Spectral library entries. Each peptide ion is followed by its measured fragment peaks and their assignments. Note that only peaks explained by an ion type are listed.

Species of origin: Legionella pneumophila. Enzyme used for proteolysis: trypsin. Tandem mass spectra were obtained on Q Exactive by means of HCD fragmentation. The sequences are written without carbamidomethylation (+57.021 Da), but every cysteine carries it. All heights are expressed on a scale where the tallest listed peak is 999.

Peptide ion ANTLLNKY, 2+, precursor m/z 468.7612
136.076	530	Imm-Y
158.093	135	a2
169.061	478	b2-NH3
182.081	327	y1
186.087	876	b2
187.144	999	int(TL-CO)
197.128	151	int(TL-H2O)
215.139	270	int(TL)
228.134	118	int(LN)
243.145	472	int(NK)
269.124	426	b3-H2O
287.135	411	b3
310.176	553	y2
356.229	162	int(LNK)
382.208	133	b4-H2O
407.192	152	y3-NH3
424.219	441	y3
424.237	141	y7-H2O^2
520.277	246	y4-NH3
537.303	660	y4
650.387	299	y5
751.435	325	y6
Posterior probability: 0.99

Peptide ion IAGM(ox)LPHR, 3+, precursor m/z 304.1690
101.071	32	int(AG-CO)
110.072	34	Imm-H
129.066	48	int(AG)
157.133	100	a2
175.119	307	y1
185.129	37	b2
205.064	208	int(GM(ox))
205.119	39	y3^2
235.119	37	int(PH)
276.101	225	int(AGM(ox))
312.178	86	y2
331.690	32	y6-CH4SO^2
363.689	58	y6^2
391.219	28	y3-H2O
392.204	34	y3-NH3
409.230	999	y3
522.314	348	y4
605.351	49	y5-CH4SO
662.374	35	y6-CH4SO
669.350	41	y5
726.372	38	y6
Posterior probability: 0.99

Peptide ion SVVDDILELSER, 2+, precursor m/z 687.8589
159.113	999	a2
175.119	268	y1
187.108	807	b2
201.123	61	int(LS)
215.103	68	int(VD)
286.176	100	b3
330.129	255	int(VDD)
344.145	53	int(DDI)
443.214	50	int(VDDI)
498.219	63	b5-H2O
516.230	78	b5
633.320	368	y5
746.404	612	y6
859.488	228	y7
974.515	275	y8
1089.542	466	y9
1188.610	440	y10
Posterior probability: 0.99

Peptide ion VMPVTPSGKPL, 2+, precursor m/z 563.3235
203.122	950	a2
229.155	584	y2
231.117	258	b2
242.114	70	int(PSG)
273.156	81	int(SGK)
280.166	98	int(PVT-H2O)
298.176	729	int(PVT)
350.206	114	y7^2
370.209	874	int(PSGK)
439.261	178	y9-H2O^2
448.267	441	y9^2
598.357	999	y6
699.405	867	y7
798.473	114	y8
895.526	588	y9
Posterior probability: 0.99

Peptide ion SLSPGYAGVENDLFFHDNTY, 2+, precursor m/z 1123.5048
110.072	280	Imm-H
120.081	217	Imm-F
136.076	428	Imm-Y
155.081	633	int(PG)
173.128	737	a2
185.092	176	int(SP)
201.123	940	b2
242.113	371	int(SPG)
288.155	346	b3
318.145	991	int(PGY)
389.182	727	int(PGYA)
405.177	272	int(SPGY)
446.203	324	int(PGYAG)
545.272	396	int(PGYAGV)
587.282	305	b6-H2O
649.258	999	y5
658.320	258	b7-H2O
796.326	562	y6
943.395	437	y7
970.926	182	y17-H2O^2
971.423	311	y17-NH3^2
979.931	918	y17^2
1056.478	312	y8
1285.548	293	y10
1414.591	477	y11
1570.681	688	y13
1641.717	443	y14
Posterior probability: 0.99